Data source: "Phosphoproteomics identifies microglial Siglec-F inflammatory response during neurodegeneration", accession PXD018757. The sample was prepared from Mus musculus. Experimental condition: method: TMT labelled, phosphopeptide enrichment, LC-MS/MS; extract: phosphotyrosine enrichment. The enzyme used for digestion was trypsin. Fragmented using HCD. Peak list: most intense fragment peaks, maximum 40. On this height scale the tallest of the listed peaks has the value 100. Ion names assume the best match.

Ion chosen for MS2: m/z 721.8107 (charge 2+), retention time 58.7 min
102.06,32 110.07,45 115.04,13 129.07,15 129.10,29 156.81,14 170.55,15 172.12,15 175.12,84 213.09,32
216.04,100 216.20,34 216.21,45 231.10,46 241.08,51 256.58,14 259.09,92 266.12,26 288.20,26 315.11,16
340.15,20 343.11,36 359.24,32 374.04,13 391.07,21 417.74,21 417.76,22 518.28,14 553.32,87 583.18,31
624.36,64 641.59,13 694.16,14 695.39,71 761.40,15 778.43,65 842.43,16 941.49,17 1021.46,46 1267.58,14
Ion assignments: y(1) +R (175.12), y(2) +L (288.20), y(3) +A (359.24), y(5) +GH (553.32), y(6) +A (624.36), y(7) +A (695.39), y(8) +M[+15.9949] (842.43), b(2) +EE (259.09), y(8)-CH4SO (778.43), y(9)-CH4SO (1021.46), b(2)-H2O (241.08), b(3)-H2O (340.15), b(4)-H2O (583.18), a(1) (102.06), a(2) (231.10), int. AG (129.07), int. AGH (266.12), int. VY[+79.9663]-CO (315.11), int. VY[+79.9663] (343.11), int. Y[+79.9663]M[+15.9949] (391.07), imm(H) (110.07), imm(Y(ph)) (216.04)
Candidates:
1. EEVY[+79.9663]M[+15.9949]AAGHALR 0.99
Modifications: phosphorylation on Y4 and oxidation on M5
Elemental formula: C58H92N17O22PS
Calculated mass: 1441.6061 Da
Cleavages seen: 8 of 11
Protein match: Protein phosphatase 1 regulatory subunit 29 (Elfn2, Q68FM6)
Organism: Mus musculus